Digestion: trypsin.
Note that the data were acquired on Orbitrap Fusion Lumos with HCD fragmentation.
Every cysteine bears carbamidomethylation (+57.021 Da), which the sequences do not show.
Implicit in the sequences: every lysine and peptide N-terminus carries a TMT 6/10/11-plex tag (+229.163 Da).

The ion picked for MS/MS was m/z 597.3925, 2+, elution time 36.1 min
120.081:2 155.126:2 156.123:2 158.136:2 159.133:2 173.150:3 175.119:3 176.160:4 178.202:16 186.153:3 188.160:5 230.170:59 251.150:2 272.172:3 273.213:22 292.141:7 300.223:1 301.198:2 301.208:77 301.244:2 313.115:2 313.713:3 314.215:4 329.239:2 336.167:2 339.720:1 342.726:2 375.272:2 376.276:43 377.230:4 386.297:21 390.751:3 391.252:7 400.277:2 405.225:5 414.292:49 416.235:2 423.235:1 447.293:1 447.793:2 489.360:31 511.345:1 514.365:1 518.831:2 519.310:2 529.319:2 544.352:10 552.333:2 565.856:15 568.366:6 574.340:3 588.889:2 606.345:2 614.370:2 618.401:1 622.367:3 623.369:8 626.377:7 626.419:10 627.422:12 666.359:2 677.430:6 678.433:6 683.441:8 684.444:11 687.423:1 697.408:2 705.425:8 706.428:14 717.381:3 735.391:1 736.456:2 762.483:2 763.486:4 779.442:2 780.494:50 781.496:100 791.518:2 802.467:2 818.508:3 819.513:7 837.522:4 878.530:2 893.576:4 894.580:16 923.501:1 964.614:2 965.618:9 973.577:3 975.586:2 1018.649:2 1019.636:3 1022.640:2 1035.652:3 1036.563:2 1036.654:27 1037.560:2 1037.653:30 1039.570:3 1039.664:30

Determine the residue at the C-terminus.
K, that is, lysine.

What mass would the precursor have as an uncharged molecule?
1192.770 Da, the result of (m/z minus 1.00728) times 2.

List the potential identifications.
1. ALPGHLK (confident, 99%)

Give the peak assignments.
intact tag at 230.170, a1 at 273.213, internal PGH at 292.141, b1 at 301.208, y1 at 376.276, a2 at 386.297, y5++ at 390.751, internal LPGH at 405.225, b2 at 414.292, y6++ at 447.293, y2 at 489.360, b3 at 511.345, b4 at 568.366, y3 at 626.419, a5 at 677.430, y4 at 683.441, b5 at 705.425, y5 at 780.494, b6 at 818.508, y6 at 893.576

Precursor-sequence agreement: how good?
The theoretical value, m/z 597.3922, yields a relative error of +0.6 ppm.

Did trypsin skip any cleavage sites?
No missed cleavages.

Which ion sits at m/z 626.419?
The m/z 626.419 peak is y3, meaning the last 3 residues (HLK), charge 1+.